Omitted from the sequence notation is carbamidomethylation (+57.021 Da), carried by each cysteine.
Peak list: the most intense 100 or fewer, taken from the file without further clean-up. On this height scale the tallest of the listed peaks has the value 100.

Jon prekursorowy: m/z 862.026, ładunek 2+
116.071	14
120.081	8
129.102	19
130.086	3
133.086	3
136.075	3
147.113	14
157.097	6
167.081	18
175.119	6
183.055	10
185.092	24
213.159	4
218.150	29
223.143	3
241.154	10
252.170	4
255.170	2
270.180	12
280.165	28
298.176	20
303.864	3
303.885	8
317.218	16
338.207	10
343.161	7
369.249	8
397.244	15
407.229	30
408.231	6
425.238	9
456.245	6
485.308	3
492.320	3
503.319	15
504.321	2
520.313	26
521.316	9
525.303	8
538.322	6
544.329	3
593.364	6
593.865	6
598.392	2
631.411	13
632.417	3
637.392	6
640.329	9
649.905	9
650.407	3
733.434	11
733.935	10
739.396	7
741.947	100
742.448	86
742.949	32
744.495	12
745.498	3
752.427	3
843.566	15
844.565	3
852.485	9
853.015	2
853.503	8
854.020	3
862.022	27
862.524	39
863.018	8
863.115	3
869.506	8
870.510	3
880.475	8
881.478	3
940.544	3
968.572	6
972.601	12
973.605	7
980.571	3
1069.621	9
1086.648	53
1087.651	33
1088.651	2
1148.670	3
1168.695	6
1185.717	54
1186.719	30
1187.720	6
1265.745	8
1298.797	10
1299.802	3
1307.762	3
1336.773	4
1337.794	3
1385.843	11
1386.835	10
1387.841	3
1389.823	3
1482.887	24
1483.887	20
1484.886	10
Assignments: 147.113 [y(1) +K] | 218.150 [y(2) +A] | 317.218 [y(3) +V] | 503.319 [y(5) +SV] | 631.411 [y(6) +K] | 744.495 [y(7) +L] | 843.566 [y(8) +V] | 972.601 [y(9) +E] | 1086.648 [y(10) +N] | 1185.717 [y(11) +V] | 593.364 [y(11)++] | 1298.797 [y(12) +I] | 649.905 [y(12)++] | 1385.843 [y(13) +S] | 1482.887 [y(14) +P] | 741.947 [y(14)++] | 241.154 [b(2) +[+27.9949]-VL] | 338.207 [b(3) +P] | 425.238 [b(4) +S] | 538.322 [b(5) +I] | 637.392 [b(6) +V] | 880.475 [b(8) +NE] | 1307.762 [b(12)] | 129.102 [y(1)-H2O] | 130.086 [y(1)-NH3] | 485.308 [y(5)-H2O] | 1069.621 [y(10)-NH3] | 1168.695 [y(11)-NH3] | 223.143 [b(2)-H2O] | 407.229 [b(4)-H2O] | 520.313 [b(5)-H2O] | 213.159 [a(2)] | 397.244 [a(4)] | 852.485 [a(8)] | 853.015 [precursor-H2O++] | 853.503 [precursor-NH3++] | 862.022 [precursor++] | 157.097 [PS-CO internal] | 167.081 [PS-H2O internal] | 185.092 [PS internal] | 270.180 [VVA internal] | 280.165 [LPS-H2O internal] | 298.176 [LPS internal] | 343.161 [VNE internal] | 456.245 [IVNE internal] | 640.329 [PSIVNE internal] | 408.231 [b(4)-H2O iso1] | 504.321 [y(5) iso1] | 521.316 [b(5)-H2O iso1] | 593.865 [y(11)++ iso1] | 632.417 [y(6) iso1] | 650.407 [y(12)++ iso1] | 742.448 [y(14)++ iso1] | 742.949 [y(14)++ iso2] | 745.498 [y(7) iso1] | 844.565 [y(8) iso1] | 862.524 [precursor++ iso1] | 863.018 [precursor++ iso2] | 881.478 [b(8) iso1] | 973.605 [y(9) iso1] | 1087.651 [y(10) iso1] | 1088.651 [y(10) iso2] | 1186.719 [y(11) iso1] | 1187.720 [y(11) iso2] | 1299.802 [y(12) iso1] | 1386.835 [y(13) iso1] | 1387.841 [y(13) iso2] | 1483.887 [y(14) iso1] | 1484.886 [y(14) iso2]
Plausible peptides:
- [+27.9949]-VLPSIVNEVLKSVVAK | 0.85
PTMs: formylation on the N-terminus
Monoisotopic mass: 1722.0291 Da
Species: Homo sapiens
Precursor neutral mass: 1722.037 Da

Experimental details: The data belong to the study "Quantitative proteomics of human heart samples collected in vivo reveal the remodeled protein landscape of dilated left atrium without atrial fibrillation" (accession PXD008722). The sample analysed here came from Homo sapiens. Recorded for this sample: material: right atrium biopsy; clinical group: mitral valve regurgitation; fraction: 8. Proteins were cut into peptides with trypsin. Precursors were fragmented using HCD; instrument: Q Exactive.